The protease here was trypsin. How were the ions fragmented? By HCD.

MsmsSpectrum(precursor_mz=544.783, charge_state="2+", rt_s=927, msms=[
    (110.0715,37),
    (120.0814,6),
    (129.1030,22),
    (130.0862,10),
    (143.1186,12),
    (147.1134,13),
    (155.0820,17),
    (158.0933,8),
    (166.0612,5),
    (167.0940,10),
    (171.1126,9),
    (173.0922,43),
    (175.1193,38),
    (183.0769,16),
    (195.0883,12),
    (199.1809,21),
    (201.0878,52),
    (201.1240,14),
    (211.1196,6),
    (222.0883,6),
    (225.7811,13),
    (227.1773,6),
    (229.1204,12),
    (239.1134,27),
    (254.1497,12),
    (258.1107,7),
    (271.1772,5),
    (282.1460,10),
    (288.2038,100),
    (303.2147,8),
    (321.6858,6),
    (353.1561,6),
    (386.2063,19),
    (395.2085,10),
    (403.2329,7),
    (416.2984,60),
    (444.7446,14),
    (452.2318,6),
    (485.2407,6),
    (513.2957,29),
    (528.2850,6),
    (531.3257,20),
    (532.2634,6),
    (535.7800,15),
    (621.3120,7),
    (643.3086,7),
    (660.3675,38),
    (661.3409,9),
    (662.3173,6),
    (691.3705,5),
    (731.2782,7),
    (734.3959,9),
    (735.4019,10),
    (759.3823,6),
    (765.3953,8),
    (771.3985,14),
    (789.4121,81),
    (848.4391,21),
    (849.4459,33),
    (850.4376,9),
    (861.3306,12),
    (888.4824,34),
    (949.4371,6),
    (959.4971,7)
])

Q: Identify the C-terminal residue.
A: Lysine [K].

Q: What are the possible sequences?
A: EAVEEDIRK - high

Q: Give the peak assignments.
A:
- 789.41: y6
- 416.30: y3
- 201.09: b2
- 173.09: a2
- 660.37: y5
- 888.48: y7
- 129.10: y1-H2O
- 531.33: y4
- 386.21: y6-H2O++
- 183.08: b2-H2O
- 535.78: parent-H2O++
- 771.40: y6-H2O
- 201.12: internal-VE-CO
- 444.74: y7++
- 147.11: y1
- 143.12: internal-AV-CO
- 229.12: internal-VE
- 130.09: y1-NH3
- 282.15: b3-H2O
- 395.21: y6++
- 171.11: internal-AV
- 303.21: y2
- 321.69: y5-H2O++

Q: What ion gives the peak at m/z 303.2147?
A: The annotation at m/z 303.2147 is y2, which stands for the last 2 residues (RK), charge 1+.

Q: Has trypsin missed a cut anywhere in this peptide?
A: The peptide has 1, after R8.